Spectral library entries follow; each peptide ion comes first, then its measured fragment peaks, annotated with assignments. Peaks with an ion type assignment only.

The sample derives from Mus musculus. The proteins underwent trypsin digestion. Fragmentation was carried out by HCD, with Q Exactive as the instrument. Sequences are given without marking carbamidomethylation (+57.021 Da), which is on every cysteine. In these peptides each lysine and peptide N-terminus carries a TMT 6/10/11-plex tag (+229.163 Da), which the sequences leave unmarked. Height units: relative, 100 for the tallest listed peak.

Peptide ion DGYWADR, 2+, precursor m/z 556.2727
112.0874 9 "Imm-R-NH3"
136.0758 3 "Imm-Y"
157.1085 5 "y1-H2O"
158.0925 19 "y1-NH3"
159.0916 29 "Imm-W"
175.1191 100 "y1"
230.1703 27 "cleaved tag"
273.1195 7 "y2-NH3"
344.1566 5 "y3-NH3"
345.1971 21 "b1"
402.2186 14 "b2"
537.2869 19 "a3"
547.2653 5 "y4"
565.2825 37 "b3"
723.3677 12 "a4"
751.3617 10 "b4"
767.3469 26 "y6"
822.3964 6 "b5"
937.4246 12 "b6"
Match probability: 99%

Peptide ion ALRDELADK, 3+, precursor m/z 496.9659
102.0556 16 "Imm-E"
230.1706 100 "cleaved tag"
285.7000 10 "b3²⁺"
301.2081 15 "b1"
343.2138 42 "b4²⁺"
376.2763 86 "y1"
407.7353 20 "b5²⁺"
414.2922 21 "b2"
491.3040 28 "y2"
499.7955 7 "b7²⁺"
553.3667 10 "b3-NH3"
557.3099 36 "b8²⁺"
562.3406 40 "y3"
668.3918 44 "b4-NH3"
675.4244 14 "y4"
797.4373 28 "b5-NH3"
Match probability: 99%

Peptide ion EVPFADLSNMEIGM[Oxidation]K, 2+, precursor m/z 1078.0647
120.0811 3 "Imm-F"
217.1339 5 "internal PF-CO"
230.1704 52 "cleaved tag"
245.1287 4 "internal PF"
331.2181 32 "a1"
359.2130 100 "b1"
376.2761 16 "y1"
430.2868 26 "a2"
431.1936 7 "internal PFAD"
458.2817 46 "b2"
459.3137 7 "y2-CH4SO"
516.3350 23 "y3-CH4SO"
555.3348 3 "b3"
580.3338 3 "y3"
629.4187 12 "y4-CH4SO"
634.3392 2 "y9²⁺"
674.4075 4 "a4"
702.4026 5 "b4"
758.4631 4 "y5-CH4SO"
773.4369 3 "b5"
888.4672 14 "b6"
1001.5536 3 "b7"
1003.5470 4 "y7-CH4SO"
1046.0626 7 "prec-CH4SO²⁺"
1090.5760 4 "y8-CH4SO"
1203.6598 6 "y9-CH4SO"
1318.6923 2 "y10-CH4SO"
1462.7203 2 "b11"
1633.8461 4 "y13-CH4SO"
Match probability: 98%